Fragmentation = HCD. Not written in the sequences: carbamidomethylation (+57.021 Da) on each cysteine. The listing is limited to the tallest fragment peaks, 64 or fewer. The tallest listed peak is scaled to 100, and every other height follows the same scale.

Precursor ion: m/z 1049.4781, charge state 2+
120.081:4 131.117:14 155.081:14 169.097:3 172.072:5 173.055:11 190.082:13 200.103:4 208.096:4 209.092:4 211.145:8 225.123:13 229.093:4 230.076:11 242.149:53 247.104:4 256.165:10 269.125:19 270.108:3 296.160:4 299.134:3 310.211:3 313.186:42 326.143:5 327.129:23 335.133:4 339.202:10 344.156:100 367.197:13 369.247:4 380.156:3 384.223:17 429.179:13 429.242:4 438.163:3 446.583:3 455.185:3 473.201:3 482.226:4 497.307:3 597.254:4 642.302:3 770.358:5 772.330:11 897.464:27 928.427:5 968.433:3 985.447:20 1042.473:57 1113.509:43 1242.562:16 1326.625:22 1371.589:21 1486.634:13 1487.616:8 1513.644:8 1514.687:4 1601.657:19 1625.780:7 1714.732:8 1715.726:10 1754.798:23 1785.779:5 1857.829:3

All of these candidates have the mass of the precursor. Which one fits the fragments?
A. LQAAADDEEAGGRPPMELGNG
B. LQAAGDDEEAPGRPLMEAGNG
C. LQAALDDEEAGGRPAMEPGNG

Select C (LQAALDDEEAGGRPAMEPGNG). A count of matched b and y ions gives 7 for A, 7 for B and 22 for C.

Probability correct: 0.99
Assigned peaks:
155.081  internal PG
169.097  internal PA
172.072  y2-H2O
173.055  y2-NH3
190.082  y2
200.103  internal QA
225.123  b2-NH3
229.093  y3-H2O
230.076  y3-NH3
242.149  b2
247.104  y3
256.165  internal AAL
269.125  internal PGN
296.160  b3-NH3
313.186  b3
326.143  y4-H2O
327.129  y4-NH3
344.156  y4
367.197  b4-NH3
384.223  b4
429.179  internal PAME
455.185  y5-H2O
473.201  y5
497.307  b5
772.330  y8
928.427  y9
968.433  b9-NH3
985.447  b9
1042.473  y11
1113.509  b11
1242.562  y13
1326.625  b13
1371.589  y14
1486.634  y15
1601.657  y16
1625.780  b16
1714.732  y17
1715.726  y17 iso1
1754.798  b17
1785.779  y18